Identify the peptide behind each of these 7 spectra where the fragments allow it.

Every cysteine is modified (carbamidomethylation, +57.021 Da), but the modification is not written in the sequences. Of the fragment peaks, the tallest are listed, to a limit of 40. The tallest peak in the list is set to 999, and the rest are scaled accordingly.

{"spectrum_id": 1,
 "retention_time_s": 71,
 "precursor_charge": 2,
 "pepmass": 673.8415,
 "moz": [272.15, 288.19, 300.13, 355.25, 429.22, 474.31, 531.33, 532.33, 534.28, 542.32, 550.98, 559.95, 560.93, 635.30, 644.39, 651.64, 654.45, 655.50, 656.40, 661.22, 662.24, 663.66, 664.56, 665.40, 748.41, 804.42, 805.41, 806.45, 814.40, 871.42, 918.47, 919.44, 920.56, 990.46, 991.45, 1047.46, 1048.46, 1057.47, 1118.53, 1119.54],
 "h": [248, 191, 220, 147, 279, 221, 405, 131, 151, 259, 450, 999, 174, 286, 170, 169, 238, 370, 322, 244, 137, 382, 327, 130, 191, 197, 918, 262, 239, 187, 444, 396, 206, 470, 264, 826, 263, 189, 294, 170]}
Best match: WLELGLTDEE[Methyl]K
Estimated confidence: more likely than not
Other contenders: WLELGLTDE[Methyl]EK, less likely; WLELGLTD[Methyl]EEK, less likely
The doubt is over which residue is modified.
Fragment ions, assuming the first:
| m/z | ion |
|---|---|
| 805.41 | y7+ |
| 1047.46 | y9+ |
| 918.47 | y8+ |
| 635.30 | y5+ |
| 429.22 | b3+ |
| 1048.46 | y9+ iso1 |
| 806.45 | y7+ iso1 |
| 542.32 | b4+ |
| 272.15 | a2+ or y2-H2O+ |
| 300.13 | b2+ |
| 748.41 | y6+ |
| 1057.47 | b9+ |
| 534.28 | y4+ |

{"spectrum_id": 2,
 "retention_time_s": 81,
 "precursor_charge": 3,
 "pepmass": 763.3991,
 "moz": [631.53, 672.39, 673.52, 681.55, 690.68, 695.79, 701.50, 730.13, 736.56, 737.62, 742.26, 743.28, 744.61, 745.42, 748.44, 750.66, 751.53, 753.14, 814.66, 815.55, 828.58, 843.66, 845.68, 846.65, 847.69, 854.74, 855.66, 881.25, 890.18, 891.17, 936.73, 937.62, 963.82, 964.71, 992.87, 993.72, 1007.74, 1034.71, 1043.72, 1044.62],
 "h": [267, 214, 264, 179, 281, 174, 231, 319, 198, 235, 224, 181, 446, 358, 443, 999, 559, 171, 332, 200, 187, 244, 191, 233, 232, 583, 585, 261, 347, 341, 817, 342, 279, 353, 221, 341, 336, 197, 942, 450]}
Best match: DSASFAPLH[Oxidation]NPAHLIGIAEALK
Estimated confidence: less likely
Other contenders: DSASFAP[Oxidation]LHNPAHLIGIAEALK, less likely; DSASFAPLHNP[Oxidation]AHLIGIAEALK, less likely; DSASFAPLHNPAH[Oxidation]LIGIAEALK, less likely
The doubt is over which residue is modified.
Fragment ions, assuming the first:
| m/z | ion |
|---|---|
| 750.66 | y14++ |
| 1043.72 | y20++ |
| 855.66 | y16++ |
| 964.71 | y18++ |
| 814.66 | y8+ |
| 701.50 | y7+ |
| 672.39 | b13-H2O++ or y19+++ |
| 815.55 | y8+ iso1 |
| 681.55 | b13++ |

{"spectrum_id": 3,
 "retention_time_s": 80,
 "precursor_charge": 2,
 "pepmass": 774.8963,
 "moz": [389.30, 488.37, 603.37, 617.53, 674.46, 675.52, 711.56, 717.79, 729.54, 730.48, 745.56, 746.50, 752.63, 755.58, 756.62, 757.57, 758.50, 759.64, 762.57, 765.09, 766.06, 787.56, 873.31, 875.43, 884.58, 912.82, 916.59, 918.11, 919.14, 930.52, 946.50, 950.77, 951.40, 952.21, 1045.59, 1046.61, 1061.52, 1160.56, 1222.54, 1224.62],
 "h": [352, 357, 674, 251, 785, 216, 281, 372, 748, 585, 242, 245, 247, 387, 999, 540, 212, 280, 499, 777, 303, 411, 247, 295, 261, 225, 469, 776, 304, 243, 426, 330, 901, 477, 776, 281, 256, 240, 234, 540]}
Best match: NP[Oxidation]LYEEIADVTIR
Estimated confidence: about even
Other contenders: none found
Fragment ions:
| m/z | ion |
|---|---|
| 674.46 | y6+ |
| 1045.59 | y9+ |
| 603.37 | y5+ |
| 916.59 | y8+ |
| 946.50 | b8+ |
| 787.56 | y7+ |
| 488.37 | y4+ |
| 389.30 | y3+ |
| 875.43 | b7+ |
| 1046.61 | y9+ iso1 |
| 1061.52 | b9+ |
| 1160.56 | b10+ |
| 675.52 | y6+ iso1 |

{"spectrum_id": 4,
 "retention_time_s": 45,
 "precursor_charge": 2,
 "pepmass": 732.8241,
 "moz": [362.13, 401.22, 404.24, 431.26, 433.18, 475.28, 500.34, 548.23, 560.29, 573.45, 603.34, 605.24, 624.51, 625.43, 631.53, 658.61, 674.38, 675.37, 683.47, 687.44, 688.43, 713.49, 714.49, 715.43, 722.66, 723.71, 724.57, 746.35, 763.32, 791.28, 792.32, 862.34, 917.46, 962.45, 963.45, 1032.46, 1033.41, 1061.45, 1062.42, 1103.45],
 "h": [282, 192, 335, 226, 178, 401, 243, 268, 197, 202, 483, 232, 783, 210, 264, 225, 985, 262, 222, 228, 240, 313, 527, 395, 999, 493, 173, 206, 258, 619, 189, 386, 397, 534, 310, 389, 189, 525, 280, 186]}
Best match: [Delta:H(2)C(2)]-DGYADGWAQAGTAR
Estimated confidence: highly likely
Other contenders: none found
Fragment ions:
| m/z | ion |
|---|---|
| 674.38 | y7+ |
| 791.28 | b7+ |
| 1061.45 | b10+ |
| 603.34 | y6+ |
| 475.28 | y5+ |
| 917.46 | y9+ |
| 1032.46 | y10+ |
| 862.34 | b8+ |
| 404.24 | y4+ |
| 362.13 | b3+ |
| 1062.42 | b10+ iso1 |
| 548.23 | b5+ |
| 675.37 | y7+ iso1 |
| 763.32 | a7+ |
| 605.24 | b6+ |
| 1033.41 | y10+ iso1 |
| 792.32 | b7+ iso1 |
| 1103.45 | y11+ |
| 433.18 | b4+ |

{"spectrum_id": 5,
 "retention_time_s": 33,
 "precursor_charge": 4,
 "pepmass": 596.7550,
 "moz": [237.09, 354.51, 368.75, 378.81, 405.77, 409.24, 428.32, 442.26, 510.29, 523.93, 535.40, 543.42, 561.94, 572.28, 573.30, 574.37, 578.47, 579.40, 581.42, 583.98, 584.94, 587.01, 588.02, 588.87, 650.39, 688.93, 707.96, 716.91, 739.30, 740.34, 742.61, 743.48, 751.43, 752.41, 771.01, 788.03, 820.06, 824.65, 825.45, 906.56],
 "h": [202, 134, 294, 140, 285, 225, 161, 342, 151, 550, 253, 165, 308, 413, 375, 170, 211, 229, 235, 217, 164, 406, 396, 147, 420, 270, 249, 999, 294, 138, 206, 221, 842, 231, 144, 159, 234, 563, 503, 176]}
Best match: VHAQHYFSDDN[Deamidated]GSDGDKTYAR
Estimated confidence: highly likely
Other contenders: none found
Fragment ions:
| m/z | ion |
|---|---|
| 716.91 | y19+++ |
| 751.43 | y14++ |
| 824.65 | y15++ |
| 650.39 | y12++ |
| 442.26 | b7++ |
| 368.75 | b6++ |
| 405.77 | y7++ |
| 535.40 | y10++ |
| 707.96 | y13++ |
| 409.24 | y3+ |
| 237.09 | b2+ |
| 906.56 | y16++ |
| 543.42 | b9++ |
| 788.03 | b14++ |
| 510.29 | y4+ |

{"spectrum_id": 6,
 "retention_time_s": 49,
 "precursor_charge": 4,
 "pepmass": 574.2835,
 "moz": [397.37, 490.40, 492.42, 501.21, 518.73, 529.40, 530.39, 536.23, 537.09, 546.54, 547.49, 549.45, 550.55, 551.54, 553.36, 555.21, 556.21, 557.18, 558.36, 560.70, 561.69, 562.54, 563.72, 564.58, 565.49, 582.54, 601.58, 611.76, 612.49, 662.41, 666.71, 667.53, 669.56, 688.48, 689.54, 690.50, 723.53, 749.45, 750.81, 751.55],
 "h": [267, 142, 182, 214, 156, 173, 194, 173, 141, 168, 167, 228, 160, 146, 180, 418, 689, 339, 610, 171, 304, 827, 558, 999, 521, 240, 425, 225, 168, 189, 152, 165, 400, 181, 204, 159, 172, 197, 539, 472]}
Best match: HIIQGPM[Oxidation]YDVSGAHPVNVTNK picked at isotope +1
Estimated confidence: less likely
Other contenders: HIIQGPM[Oxidation]YDVSGAHPVNVTN[Deamidated]K, less likely; HIIQGPM[Oxidation]YDVSGAHPVN[Deamidated]VTNK, less likely; HIIQ[Deamidated]GPM[Oxidation]YDVSGAHPVNVTNK, less likely
Fragment ions, assuming the first:
| m/z | ion |
|---|---|
| 562.54 | y11++ |
| 750.81 | y14++ |
| 601.58 | y17+++ |
| 669.56 | y13++ |
| 397.37 | b7++ |
| 549.45 | b5+ |
| 611.76 | y12++ or b17+++ |
| 492.42 | b4+ |
| 536.23 | b9++ |
| 518.73 | y10++ |

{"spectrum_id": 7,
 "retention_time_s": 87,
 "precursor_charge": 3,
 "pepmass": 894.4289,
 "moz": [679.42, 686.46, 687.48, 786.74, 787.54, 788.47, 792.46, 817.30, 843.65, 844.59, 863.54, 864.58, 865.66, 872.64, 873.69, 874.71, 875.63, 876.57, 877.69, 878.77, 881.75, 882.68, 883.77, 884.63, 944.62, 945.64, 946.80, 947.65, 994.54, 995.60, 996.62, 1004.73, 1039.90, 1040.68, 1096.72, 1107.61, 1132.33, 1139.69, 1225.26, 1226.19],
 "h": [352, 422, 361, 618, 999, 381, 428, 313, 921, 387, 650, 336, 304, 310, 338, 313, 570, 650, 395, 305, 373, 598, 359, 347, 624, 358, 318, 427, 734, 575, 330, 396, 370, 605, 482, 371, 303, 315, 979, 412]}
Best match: MVADALADFSREEHVMSLNYVAGR
Estimated confidence: about even
Other contenders: none found
Fragment ions:
| m/z | ion |
|---|---|
| 792.46 | y7+ |
| 679.42 | y6+ |

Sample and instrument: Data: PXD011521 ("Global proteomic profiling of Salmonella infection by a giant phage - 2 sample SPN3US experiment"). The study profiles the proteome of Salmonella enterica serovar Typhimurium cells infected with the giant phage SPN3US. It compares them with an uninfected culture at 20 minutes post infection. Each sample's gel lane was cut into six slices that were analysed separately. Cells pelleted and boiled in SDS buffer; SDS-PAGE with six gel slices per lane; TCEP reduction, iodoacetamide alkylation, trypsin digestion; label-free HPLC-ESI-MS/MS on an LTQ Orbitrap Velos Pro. Protease used: trypsin. Which instrument? LTQ Orbitrap Velos. Fragment m/z values are accurate only to about 0.5.